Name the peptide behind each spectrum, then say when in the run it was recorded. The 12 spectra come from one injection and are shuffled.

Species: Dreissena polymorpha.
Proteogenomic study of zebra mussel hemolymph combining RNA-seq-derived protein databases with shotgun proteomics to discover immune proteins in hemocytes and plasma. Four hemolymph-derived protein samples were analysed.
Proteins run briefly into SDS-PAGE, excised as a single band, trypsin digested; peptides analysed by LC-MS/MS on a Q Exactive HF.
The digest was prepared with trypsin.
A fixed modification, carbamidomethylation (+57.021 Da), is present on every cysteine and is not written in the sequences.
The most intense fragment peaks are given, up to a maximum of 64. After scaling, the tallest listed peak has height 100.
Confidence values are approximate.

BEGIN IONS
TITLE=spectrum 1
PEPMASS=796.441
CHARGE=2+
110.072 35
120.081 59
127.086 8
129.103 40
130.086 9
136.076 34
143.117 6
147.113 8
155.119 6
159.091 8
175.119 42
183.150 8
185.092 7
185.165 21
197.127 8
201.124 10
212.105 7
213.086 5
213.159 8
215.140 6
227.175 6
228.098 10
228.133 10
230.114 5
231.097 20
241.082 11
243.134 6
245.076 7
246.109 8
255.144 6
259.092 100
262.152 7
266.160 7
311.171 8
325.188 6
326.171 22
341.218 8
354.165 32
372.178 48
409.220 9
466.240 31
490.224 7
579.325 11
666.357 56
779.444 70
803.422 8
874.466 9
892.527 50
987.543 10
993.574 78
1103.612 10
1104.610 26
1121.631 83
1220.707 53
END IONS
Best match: EEIVQTLLSLGFSR [99%]
Ions assigned:
| m/z | ion |
|---|---|
| 120.08 | immonium F |
| 175.12 | y1 |
| 185.17 | internal-IV-CO |
| 197.13 | internal-TL-H2O |
| 201.12 | internal-LS |
| 212.11 | internal-QT-H2O |
| 213.16 | internal-IV |
| 215.14 | internal-TL |
| 227.18 | internal-LL |
| 228.13 | internal-VQ |
| 230.11 | internal-QT |
| 231.10 | a2 |
| 241.08 | b2-H2O |
| 243.13 | internal-EI |
| 259.09 | b2 |
| 262.15 | y2 |
| 341.22 | internal-IVQ |
| 354.17 | b3-H2O |
| 372.18 | b3 |
| 409.22 | y3 |
| 466.24 | y4 |
| 579.33 | y5 |
| 666.36 | y6 |
| 779.44 | y7 |
| 892.53 | y8 |
| 993.57 | y9 |
| 1103.61 | y10-H2O |
| 1104.61 | y10-NH3 |
| 1121.63 | y10 |
| 1220.71 | y11 |
RT: 87.8 min

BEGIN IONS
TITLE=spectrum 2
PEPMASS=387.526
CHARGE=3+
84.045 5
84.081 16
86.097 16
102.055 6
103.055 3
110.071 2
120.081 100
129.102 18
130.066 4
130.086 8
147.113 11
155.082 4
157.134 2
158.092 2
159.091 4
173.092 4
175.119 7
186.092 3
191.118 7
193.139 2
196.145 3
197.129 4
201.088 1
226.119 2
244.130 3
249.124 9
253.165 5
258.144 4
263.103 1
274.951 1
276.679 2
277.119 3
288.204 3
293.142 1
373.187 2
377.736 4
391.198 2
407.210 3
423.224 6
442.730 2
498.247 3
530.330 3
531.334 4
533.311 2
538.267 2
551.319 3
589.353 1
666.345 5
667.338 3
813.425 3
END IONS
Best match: FEAFDKFEK [99%]
Ions assigned:
| m/z | ion |
|---|---|
| 84.05 | immonium E-H2O |
| 84.08 | immonium K-NH3 |
| 102.06 | immonium E |
| 120.08 | immonium F |
| 129.10 | y1-H2O |
| 130.07 | y2-NH3++ |
| 130.09 | y1-NH3 |
| 147.11 | y1 |
| 173.09 | internal-EA-CO |
| 201.09 | internal-EA |
| 244.13 | internal-DK |
| 249.12 | a2 |
| 258.14 | y2-H2O |
| 263.10 | internal-FD |
| 277.12 | b2 |
| 391.20 | internal-FDK |
| 407.21 | y6++ |
| 423.22 | y3 |
| 442.73 | y7++ |
| 498.25 | y8-H2O++ |
| 533.31 | y4-H2O |
| 538.27 | internal-FDKF |
| 551.32 | y4 |
| 666.35 | y5 |
RT: 45.4 min

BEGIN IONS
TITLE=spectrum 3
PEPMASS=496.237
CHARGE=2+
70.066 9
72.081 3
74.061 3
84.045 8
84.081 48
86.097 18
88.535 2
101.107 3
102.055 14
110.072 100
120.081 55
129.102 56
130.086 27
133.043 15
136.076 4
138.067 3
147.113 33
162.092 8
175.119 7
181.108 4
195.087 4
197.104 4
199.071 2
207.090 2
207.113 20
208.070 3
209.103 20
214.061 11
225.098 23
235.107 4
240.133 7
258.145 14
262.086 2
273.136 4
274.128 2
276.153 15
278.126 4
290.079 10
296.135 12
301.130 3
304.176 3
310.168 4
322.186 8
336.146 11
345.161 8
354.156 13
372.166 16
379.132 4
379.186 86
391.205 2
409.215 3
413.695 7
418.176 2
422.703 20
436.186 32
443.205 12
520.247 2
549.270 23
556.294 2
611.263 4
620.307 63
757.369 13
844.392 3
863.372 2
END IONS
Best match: FSHAICEK [99%]
Ions assigned:
| m/z | ion |
|---|---|
| 84.05 | immonium E-H2O |
| 84.08 | immonium K-NH3 |
| 86.10 | immonium L/I |
| 101.11 | immonium K |
| 102.06 | immonium E |
| 110.07 | immonium H |
| 120.08 | immonium F |
| 129.10 | y1-H2O |
| 130.09 | y1-NH3 |
| 133.04 | immonium C(cam) |
| 147.11 | y1 |
| 181.11 | internal-HA-CO |
| 197.10 | internal-SH-CO |
| 207.11 | a2 |
| 209.10 | internal-HA |
| 225.10 | internal-SH |
| 235.11 | b2 |
| 258.15 | y2-H2O |
| 262.09 | internal-CE-CO |
| 276.15 | y2 |
| 278.13 | internal-SHA-H2O |
| 290.08 | internal-CE |
| 296.14 | internal-SHA |
| 322.19 | internal-HAI |
| 345.16 | internal-AIC |
| 354.16 | b3-H2O |
| 372.17 | b3 |
| 379.19 | y6++ |
| 413.70 | y7-H2O++ |
| 418.18 | y3-H2O |
| 422.70 | y7++ |
| 436.19 | y3 |
| 443.21 | b4 |
| 549.27 | y4 |
| 556.29 | b5 |
| 620.31 | y5 |
| 757.37 | y6 |
| 844.39 | y7 |
RT: 17.3 min

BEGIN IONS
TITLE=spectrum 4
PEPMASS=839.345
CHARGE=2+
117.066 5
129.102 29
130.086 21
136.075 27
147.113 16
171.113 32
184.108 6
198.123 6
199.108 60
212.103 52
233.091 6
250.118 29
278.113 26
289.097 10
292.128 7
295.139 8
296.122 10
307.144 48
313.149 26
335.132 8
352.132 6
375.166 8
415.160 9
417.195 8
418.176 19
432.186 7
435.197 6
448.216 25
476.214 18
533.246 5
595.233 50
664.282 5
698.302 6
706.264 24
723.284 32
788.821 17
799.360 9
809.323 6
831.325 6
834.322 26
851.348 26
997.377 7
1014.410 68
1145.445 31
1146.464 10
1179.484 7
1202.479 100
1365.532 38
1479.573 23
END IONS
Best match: TPNYGMYQQCQCK [99%]
Ions assigned:
| m/z | ion |
|---|---|
| 129.10 | y1-H2O |
| 130.09 | y1-NH3 |
| 136.08 | immonium Y |
| 147.11 | y1 |
| 171.11 | a2 |
| 184.11 | internal-PN-CO |
| 199.11 | b2 |
| 212.10 | internal-PN |
| 250.12 | internal-NY-CO |
| 278.11 | internal-NY |
| 289.10 | internal-QC |
| 292.13 | internal-YQ |
| 295.14 | b3-H2O |
| 296.12 | b3-NH3 |
| 307.14 | y2 |
| 313.15 | b3 |
| 335.13 | internal-NYG |
| 352.13 | internal-YGM |
| 375.17 | internal-PNY |
| 418.18 | y3-NH3 |
| 432.19 | internal-PNYG |
| 435.20 | y3 |
| 448.22 | a4 |
| 476.21 | b4 |
| 595.23 | y4 |
| 664.28 | b6 |
| 706.26 | y5-NH3 |
| 723.28 | y5 |
| 788.82 | y12++ |
| 809.32 | b7-H2O |
| 834.32 | y6-NH3 |
| 851.35 | y6 |
| 997.38 | y7-NH3 |
| 1014.41 | y7 |
| 1145.45 | y8 |
| 1202.48 | y9 |
| 1365.53 | y10 |
| 1479.57 | y11 |
RT: 34.8 min

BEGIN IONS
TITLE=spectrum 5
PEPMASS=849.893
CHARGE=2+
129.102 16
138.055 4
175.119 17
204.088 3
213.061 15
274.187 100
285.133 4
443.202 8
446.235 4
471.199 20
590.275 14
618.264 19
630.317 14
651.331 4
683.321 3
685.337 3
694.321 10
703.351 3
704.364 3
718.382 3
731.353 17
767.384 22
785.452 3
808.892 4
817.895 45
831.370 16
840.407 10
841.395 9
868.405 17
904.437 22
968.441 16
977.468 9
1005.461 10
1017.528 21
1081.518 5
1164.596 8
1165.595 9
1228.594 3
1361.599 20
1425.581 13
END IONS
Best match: FGEHFLHHGTM(+15.99)DVR [99%]
Ions assigned:
| m/z | ion |
|---|---|
| 175.12 | y1 |
| 274.19 | y2 |
| 285.13 | internal-HF |
| 443.20 | a4 |
| 471.20 | b4 |
| 590.28 | a5 |
| 618.26 | b5 |
| 630.32 | y6-CH4SO |
| 651.33 | y11-CH4SO++ |
| 683.32 | y11++ |
| 694.32 | y6 |
| 703.35 | a6 |
| 731.35 | b6 |
| 817.90 | precursor-CH4SO++ |
| 831.37 | y7 |
| 841.40 | precursor-NH3++ |
| 868.41 | b7 |
| 904.44 | y8-CH4SO |
| 968.44 | y8 |
| 977.47 | a8 |
| 1005.46 | b8 |
| 1081.52 | y9 |
| 1164.60 | y10-CH4SO |
| 1165.60 | y10-CH4SO 13C |
| 1228.59 | y10 |
| 1361.60 | b12-CH4SO |
| 1425.58 | b12 |
RT: 30.3 min

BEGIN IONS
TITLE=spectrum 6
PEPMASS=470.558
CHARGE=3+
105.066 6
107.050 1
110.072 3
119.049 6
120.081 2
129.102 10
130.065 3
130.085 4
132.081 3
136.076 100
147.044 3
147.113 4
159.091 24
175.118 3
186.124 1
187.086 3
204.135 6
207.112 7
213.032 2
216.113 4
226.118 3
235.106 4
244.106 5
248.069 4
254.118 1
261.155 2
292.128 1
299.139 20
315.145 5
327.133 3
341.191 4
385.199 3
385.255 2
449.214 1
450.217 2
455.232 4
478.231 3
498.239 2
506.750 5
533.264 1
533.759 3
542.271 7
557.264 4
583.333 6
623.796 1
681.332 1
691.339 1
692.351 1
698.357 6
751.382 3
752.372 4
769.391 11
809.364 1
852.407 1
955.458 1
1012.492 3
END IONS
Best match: YYAGWADKNHGK [99%]
Ions assigned:
| m/z | ion |
|---|---|
| 110.07 | immonium H |
| 129.10 | y1-H2O |
| 130.09 | y1-NH3 |
| 136.08 | immonium Y |
| 147.11 | y1 |
| 159.09 | immonium W |
| 186.12 | y2-H2O |
| 204.14 | y2 |
| 207.11 | internal-YA-CO |
| 216.11 | internal-GW-CO |
| 235.11 | internal-YA |
| 244.11 | internal-GW |
| 292.13 | internal-YAG |
| 299.14 | a2 |
| 315.15 | internal-AGW |
| 327.13 | b2 |
| 341.19 | y3 |
| 385.20 | y7++ |
| 455.23 | y4 |
| 478.23 | y8++ |
| 498.24 | y9-NH3++ |
| 506.75 | y9++ |
| 533.26 | y10-H2O++ |
| 533.76 | y10-NH3++ |
| 542.27 | y10++ |
| 583.33 | y5 |
| 623.80 | y11++ |
| 681.33 | y6-NH3 |
| 698.36 | y6 |
| 751.38 | y7-H2O |
| 752.37 | y7-NH3 |
| 769.39 | y7 |
| 955.46 | y8 |
| 1012.49 | y9 |
RT: 21.8 min

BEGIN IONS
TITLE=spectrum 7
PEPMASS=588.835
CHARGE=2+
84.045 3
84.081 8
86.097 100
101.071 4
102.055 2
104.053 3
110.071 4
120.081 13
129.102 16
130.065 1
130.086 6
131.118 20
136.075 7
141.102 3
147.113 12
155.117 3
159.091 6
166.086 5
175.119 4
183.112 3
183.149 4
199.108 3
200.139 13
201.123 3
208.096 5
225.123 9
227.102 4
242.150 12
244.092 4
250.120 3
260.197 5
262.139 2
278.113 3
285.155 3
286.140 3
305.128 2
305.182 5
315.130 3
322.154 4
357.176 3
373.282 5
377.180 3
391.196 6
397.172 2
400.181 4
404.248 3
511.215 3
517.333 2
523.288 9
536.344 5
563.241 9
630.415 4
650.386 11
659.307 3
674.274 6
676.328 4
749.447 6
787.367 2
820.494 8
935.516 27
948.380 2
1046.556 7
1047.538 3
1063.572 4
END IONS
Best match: IQDAVNYLIK [99%]
Ions assigned:
| m/z | ion |
|---|---|
| 84.05 | immonium Q-NH3 |
| 84.08 | immonium K-NH3 |
| 86.10 | immonium L/I |
| 101.07 | immonium Q |
| 129.10 | y1-H2O |
| 130.09 | y1-NH3 |
| 136.08 | immonium Y |
| 147.11 | y1 |
| 225.12 | b2-NH3 |
| 242.15 | b2 |
| 244.09 | internal-QD |
| 250.12 | internal-NY-CO |
| 260.20 | y2 |
| 278.11 | internal-NY |
| 285.16 | internal-AVN |
| 286.14 | internal-DAV |
| 315.13 | internal-QDA |
| 357.18 | b3 |
| 373.28 | y3 |
| 377.18 | internal-VNY |
| 391.20 | internal-NYL |
| 400.18 | internal-DAVN |
| 523.29 | y9-H2O++ |
| 536.34 | y4 |
| 650.39 | y5 |
| 749.45 | y6 |
| 787.37 | b7-NH3 |
| 820.49 | y7 |
| 935.52 | y8 |
| 1046.56 | y9-NH3 |
| 1063.57 | y9 |
RT: 59.4 min

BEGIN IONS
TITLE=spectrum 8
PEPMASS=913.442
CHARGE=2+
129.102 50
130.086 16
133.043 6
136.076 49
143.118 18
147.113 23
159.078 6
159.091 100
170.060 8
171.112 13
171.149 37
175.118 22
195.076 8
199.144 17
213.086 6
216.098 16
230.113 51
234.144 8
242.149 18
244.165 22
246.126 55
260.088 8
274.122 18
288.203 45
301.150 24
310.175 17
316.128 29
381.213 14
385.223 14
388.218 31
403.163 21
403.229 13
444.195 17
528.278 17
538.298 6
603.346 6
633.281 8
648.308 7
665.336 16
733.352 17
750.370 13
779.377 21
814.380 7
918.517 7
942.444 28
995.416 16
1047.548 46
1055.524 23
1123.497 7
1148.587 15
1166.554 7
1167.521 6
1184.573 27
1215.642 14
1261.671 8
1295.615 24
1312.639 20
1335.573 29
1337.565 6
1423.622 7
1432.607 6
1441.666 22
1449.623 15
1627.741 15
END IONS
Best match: VVWEQELYNHFAYK [90%]
Ions assigned:
| m/z | ion |
|---|---|
| 129.10 | y1-H2O |
| 130.09 | y1-NH3 |
| 136.08 | immonium Y |
| 147.11 | y1 |
| 159.09 | immonium W |
| 171.15 | a2 |
| 199.14 | b2 |
| 310.18 | y2 |
| 316.13 | internal-WE |
| 381.21 | y3 |
| 385.22 | b3 |
| 528.28 | y4 |
| 648.31 | y5-NH3 |
| 665.34 | y5 |
| 779.38 | y6 |
| 814.38 | y12++ |
| 942.44 | y7 |
| 1055.52 | y8 |
| 1166.55 | y9-H2O |
| 1184.57 | y9 |
| 1295.62 | y10-NH3 |
| 1312.64 | y10 |
| 1441.67 | y11 |
| 1627.74 | y12 |
RT: 70.2 min

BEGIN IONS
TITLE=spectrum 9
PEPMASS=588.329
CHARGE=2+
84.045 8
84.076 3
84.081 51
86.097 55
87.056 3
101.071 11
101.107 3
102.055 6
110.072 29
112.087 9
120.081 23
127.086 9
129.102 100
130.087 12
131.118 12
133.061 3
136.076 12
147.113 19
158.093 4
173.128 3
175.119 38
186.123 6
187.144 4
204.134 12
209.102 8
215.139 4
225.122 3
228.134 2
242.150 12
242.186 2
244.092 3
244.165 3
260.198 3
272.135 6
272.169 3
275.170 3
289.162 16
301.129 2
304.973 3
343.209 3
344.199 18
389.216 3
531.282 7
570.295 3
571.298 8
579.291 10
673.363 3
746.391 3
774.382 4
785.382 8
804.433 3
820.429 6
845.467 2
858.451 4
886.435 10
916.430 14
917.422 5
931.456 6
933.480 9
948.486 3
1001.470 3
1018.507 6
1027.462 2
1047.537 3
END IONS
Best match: KVQFGNINAGK [99%]
Ions assigned:
| m/z | ion |
|---|---|
| 84.05 | immonium Q-NH3 |
| 84.08 | immonium K-NH3 |
| 86.10 | immonium L/I |
| 87.06 | immonium N |
| 101.07 | immonium Q |
| 101.11 | a1 |
| 120.08 | immonium F |
| 129.10 | y1-H2O |
| 130.09 | y1-NH3 |
| 147.11 | y1 |
| 186.12 | y2-H2O |
| 204.13 | y2 |
| 275.17 | y3 |
| 389.22 | y4 |
| 673.36 | y7 |
| 820.43 | y8 |
| 931.46 | y9-NH3 |
| 948.49 | y9 |
RT: 30.5 min

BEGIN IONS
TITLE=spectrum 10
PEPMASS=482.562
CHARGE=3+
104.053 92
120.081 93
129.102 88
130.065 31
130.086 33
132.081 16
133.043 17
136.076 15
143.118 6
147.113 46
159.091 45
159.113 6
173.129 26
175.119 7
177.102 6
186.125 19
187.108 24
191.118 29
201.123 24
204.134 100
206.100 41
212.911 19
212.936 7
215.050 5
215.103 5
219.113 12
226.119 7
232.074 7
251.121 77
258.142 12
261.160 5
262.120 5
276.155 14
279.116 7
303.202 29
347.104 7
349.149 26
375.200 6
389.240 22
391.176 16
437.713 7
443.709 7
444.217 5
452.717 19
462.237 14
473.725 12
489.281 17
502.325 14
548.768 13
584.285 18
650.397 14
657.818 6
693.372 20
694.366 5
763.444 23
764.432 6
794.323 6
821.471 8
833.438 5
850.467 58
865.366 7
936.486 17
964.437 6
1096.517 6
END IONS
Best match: MFACDKGFWVGK [99%]
Ions assigned:
| m/z | ion |
|---|---|
| 104.05 | immonium M |
| 120.08 | immonium F |
| 129.10 | y1-H2O |
| 130.09 | y1-NH3 |
| 133.04 | immonium C(cam) |
| 147.11 | y1 |
| 159.09 | immonium W |
| 186.13 | y2-H2O |
| 187.11 | y2-NH3 |
| 191.12 | internal-FA-CO |
| 204.13 | y2 |
| 219.11 | internal-FA |
| 232.07 | internal-AC |
| 251.12 | a2 |
| 279.12 | b2 |
| 303.20 | y3 |
| 347.10 | internal-ACD |
| 391.18 | internal-GFW |
| 489.28 | y4 |
| 548.77 | y9++ |
| 584.29 | y10++ |
| 657.82 | y11++ |
| 693.37 | y6 |
| 821.47 | y7 |
| 936.49 | y8 |
| 1096.52 | y9 |
RT: 56.4 min

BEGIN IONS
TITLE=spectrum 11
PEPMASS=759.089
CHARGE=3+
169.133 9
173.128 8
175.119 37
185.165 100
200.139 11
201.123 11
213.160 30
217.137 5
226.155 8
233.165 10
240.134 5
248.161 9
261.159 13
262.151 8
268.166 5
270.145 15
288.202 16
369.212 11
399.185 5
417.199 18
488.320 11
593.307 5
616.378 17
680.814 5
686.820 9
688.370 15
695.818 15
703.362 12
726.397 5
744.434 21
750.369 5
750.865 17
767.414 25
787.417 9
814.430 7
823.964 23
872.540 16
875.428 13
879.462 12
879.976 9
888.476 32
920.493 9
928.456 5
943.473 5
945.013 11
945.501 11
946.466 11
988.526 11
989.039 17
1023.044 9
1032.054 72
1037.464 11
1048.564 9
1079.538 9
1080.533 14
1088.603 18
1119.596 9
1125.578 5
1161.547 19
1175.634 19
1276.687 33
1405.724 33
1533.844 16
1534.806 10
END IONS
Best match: VISSIELKETSSEKQQSIIR [99%]
Ions assigned:
| m/z | ion |
|---|---|
| 173.13 | internal-IS-CO |
| 175.12 | y1 |
| 185.17 | a2 |
| 201.12 | internal-IS |
| 213.16 | b2 |
| 288.20 | y2 |
| 369.21 | b4-H2O |
| 417.20 | internal-SSIE |
| 488.32 | y4 |
| 616.38 | y5 |
| 688.37 | y18+++ |
| 703.36 | y12++ |
| 744.43 | y6 |
| 767.41 | y13++ |
| 823.96 | y14++ |
| 872.54 | y7 |
| 879.46 | y15-H2O++ |
| 879.98 | y15-NH3++ |
| 888.48 | y15++ |
| 945.01 | y16++ |
| 988.53 | y17++ |
| 1023.04 | y18-H2O++ |
| 1032.05 | y18++ |
| 1088.60 | y9 |
| 1175.63 | y10 |
| 1276.69 | y11 |
| 1405.72 | y12 |
| 1533.84 | y13 |
RT: 42.4 min

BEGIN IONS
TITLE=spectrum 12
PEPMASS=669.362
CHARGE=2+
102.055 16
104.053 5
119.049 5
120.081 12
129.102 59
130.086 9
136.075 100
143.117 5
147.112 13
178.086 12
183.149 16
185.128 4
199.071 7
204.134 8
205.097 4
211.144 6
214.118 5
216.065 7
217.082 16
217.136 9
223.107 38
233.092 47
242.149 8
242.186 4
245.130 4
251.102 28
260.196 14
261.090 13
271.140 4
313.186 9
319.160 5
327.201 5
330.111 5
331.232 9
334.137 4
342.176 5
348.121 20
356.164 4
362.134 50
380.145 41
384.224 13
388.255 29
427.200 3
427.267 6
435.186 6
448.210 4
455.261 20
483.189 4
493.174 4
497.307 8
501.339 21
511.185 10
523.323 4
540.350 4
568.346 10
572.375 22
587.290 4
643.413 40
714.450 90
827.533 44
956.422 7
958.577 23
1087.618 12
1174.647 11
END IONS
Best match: YSEMIAAALGALK [99%]
Ions assigned:
| m/z | ion |
|---|---|
| 102.06 | immonium E |
| 104.05 | immonium M |
| 129.10 | y1-H2O |
| 130.09 | y1-NH3 |
| 136.08 | immonium Y |
| 147.11 | y1 |
| 185.13 | internal-IA |
| 199.07 | internal-SE-H2O |
| 214.12 | internal-AAA |
| 217.08 | internal-SE |
| 217.14 | internal-MI-CO |
| 223.11 | a2 |
| 233.09 | b2-H2O |
| 242.15 | internal-ALG |
| 242.19 | y2-H2O |
| 245.13 | internal-MI |
| 251.10 | b2 |
| 260.20 | y2 |
| 261.09 | internal-EM |
| 313.19 | internal-AALG |
| 327.20 | internal-IAAA |
| 330.11 | internal-SEM-H2O |
| 331.23 | y3 |
| 348.12 | internal-SEM |
| 362.13 | b3-H2O |
| 380.15 | b3 |
| 388.26 | y4 |
| 483.19 | a4 |
| 493.17 | b4-H2O |
| 501.34 | y5 |
| 511.19 | b4 |
| 572.38 | y6 |
| 643.41 | y7 |
| 714.45 | y8 |
| 827.53 | y9 |
| 958.58 | y10 |
| 1087.62 | y11 |
| 1174.65 | y12 |
RT: 79.1 min